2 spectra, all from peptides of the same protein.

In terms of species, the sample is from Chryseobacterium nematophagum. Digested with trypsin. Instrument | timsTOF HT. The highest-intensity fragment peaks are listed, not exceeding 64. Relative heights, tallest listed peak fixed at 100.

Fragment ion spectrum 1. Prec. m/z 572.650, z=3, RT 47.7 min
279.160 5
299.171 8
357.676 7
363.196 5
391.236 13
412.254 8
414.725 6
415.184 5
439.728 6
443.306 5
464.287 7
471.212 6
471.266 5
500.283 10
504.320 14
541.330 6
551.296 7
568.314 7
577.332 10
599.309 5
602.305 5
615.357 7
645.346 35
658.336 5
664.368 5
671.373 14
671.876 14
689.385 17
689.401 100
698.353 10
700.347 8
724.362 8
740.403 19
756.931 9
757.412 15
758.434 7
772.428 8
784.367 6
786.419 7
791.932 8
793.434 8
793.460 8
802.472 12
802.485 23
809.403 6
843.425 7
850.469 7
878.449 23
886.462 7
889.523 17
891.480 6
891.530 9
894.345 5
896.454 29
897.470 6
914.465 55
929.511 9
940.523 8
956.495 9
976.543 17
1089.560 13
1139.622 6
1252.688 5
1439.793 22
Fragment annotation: {"y3": 391.236, "y4": 504.320, "y6": 689.401, "y7": 802.485, "y8": 889.523, "y9": 976.543, "y10": 1139.622, "y11": 1252.688, "y13(2+)": 772.428, "b5": 577.332, "b6": 740.403, "b8": 914.465, "y5-NH3": 615.357, "b8-H2O": 896.454, "a8": 886.462, "internal IGQ": 299.171, "internal IGQL": 412.254, "internal YKIY": 568.314}
Potential peptides:
  TAYKIYSSIGQLIMK (confidence 0.99)

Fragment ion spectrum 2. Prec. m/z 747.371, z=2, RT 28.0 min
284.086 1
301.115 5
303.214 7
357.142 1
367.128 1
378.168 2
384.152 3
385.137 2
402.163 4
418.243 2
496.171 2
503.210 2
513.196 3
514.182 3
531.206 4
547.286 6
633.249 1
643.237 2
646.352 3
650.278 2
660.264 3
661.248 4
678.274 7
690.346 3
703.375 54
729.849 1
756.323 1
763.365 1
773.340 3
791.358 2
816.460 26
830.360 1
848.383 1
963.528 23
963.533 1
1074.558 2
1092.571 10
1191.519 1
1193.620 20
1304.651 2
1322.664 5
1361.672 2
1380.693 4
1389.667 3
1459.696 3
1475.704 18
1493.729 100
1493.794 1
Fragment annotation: {"y2": 303.214, "y3": 418.243, "y4": 547.286, "y5": 646.352, "y6": 703.375, "y7": 816.460, "y8": 963.528, "y9": 1092.571, "y10": 1193.620, "y11": 1322.664, "y12(2+)": 690.346, "b3": 301.115, "b4": 402.163, "b5": 531.206, "b6": 678.274, "b7": 791.358, "b8": 848.383, "b11": 1191.519, "y9-H2O": 1074.558, "y11-H2O": 1304.651, "y12-H2O": 1361.672, "b3-NH3": 284.086, "b4-H2O": 384.152, "b4-NH3": 385.137, "b5-H2O": 513.196, "b5-NH3": 514.182, "b6-H2O": 660.264, "b6-NH3": 661.248, "a5": 503.210, "a6": 650.278, "a7": 763.365, "precursor": 1493.729, "internal TEF": 378.168}
Potential peptides:
  NGETEFIGVEDKR (confidence 0.99)

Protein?
T9SS C-terminal target domain-containing protein (D1632_17430, A0A3M7L5T4).

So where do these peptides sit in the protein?
NGETEFIGVEDKR (127-139), TAYKIYSSIGQLIMK (917-931).

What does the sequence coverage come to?
They cover 3% of the protein, 28 of its 968 residues.